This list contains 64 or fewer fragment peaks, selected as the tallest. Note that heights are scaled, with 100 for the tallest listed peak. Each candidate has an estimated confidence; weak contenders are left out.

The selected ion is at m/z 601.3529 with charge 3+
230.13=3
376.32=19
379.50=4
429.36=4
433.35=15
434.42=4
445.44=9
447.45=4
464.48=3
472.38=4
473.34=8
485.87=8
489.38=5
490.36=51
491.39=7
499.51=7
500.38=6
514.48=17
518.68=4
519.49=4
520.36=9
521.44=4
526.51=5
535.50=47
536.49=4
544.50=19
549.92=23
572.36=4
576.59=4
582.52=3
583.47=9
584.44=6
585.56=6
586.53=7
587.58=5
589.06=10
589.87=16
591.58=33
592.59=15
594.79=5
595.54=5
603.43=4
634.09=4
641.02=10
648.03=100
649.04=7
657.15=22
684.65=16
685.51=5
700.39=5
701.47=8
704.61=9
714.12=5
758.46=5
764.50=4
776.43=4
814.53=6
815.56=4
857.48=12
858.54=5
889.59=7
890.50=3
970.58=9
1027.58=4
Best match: (+229.16)-QVGDEVIGATLNK(+229.16)
Match confidence: 99%
PTMs: a TMT 6/10/11-plex tag on the N-terminus and a TMT 6/10/11-plex tag on K13
Elemental formula: C73[13C]8H138N18[15N]2O25
Intensity explained: 50%
Cleavages seen: 7 of 12
Order taken from the database: Q1-V6
Interpreted peaks:
* 376.32 = y1
* 490.36 = y2
* 603.43 = y3
* 704.61 = y4
* 857.48 = b6
* 970.58 = b7
* 485.87 = b7^2
* 1027.58 = b8
* 549.92 = b9^2
* 657.15 = b11^2
* 472.38 = y2-H2O
* 814.53 = y6-H2O
* 591.58 = b10-H2O^2
* 648.03 = b11-H2O^2
* 473.34 = y7^2 or y2-NH3
* 514.48 = b8^2 or b3
* 491.39 = y2+i
* 858.54 = b6+i

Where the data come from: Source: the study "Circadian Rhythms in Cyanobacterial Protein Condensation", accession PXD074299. Source organism: Synechococcus elongatus PCC 7942 = FACHB-805. Recorded for this sample: strain: PCC 7942; time: dawn; extract: soluble supernatant fraction. The peptides result from digestion with trypsin. The peptide ions were fragmented by CID; the mass spectrometer was Orbitrap Fusion Lumos. Fragment masses are of low resolution, good to about 0.5 m/z.